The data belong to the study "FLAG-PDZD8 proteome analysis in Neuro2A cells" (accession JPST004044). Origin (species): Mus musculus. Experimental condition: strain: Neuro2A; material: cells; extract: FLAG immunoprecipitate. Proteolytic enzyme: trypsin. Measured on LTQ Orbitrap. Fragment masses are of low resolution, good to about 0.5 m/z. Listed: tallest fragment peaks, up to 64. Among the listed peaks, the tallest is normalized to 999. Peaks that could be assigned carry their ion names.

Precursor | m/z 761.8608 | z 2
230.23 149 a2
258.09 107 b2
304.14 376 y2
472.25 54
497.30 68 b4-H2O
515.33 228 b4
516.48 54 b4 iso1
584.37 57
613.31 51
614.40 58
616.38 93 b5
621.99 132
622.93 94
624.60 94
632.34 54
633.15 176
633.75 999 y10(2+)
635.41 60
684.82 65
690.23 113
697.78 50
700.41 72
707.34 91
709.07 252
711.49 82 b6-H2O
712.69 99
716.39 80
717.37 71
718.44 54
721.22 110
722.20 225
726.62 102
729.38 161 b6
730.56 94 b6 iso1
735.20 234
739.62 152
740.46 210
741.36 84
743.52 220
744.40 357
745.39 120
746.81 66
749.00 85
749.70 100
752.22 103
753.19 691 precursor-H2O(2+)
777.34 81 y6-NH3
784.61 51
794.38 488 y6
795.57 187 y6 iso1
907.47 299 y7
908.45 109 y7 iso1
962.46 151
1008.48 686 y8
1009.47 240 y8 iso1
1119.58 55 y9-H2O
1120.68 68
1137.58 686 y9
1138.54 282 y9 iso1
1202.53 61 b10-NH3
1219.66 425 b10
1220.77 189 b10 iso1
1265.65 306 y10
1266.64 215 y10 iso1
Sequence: (cam)-SIKETIC(cam)SQDER
P(correct): 65%
Alternative assignments: n/a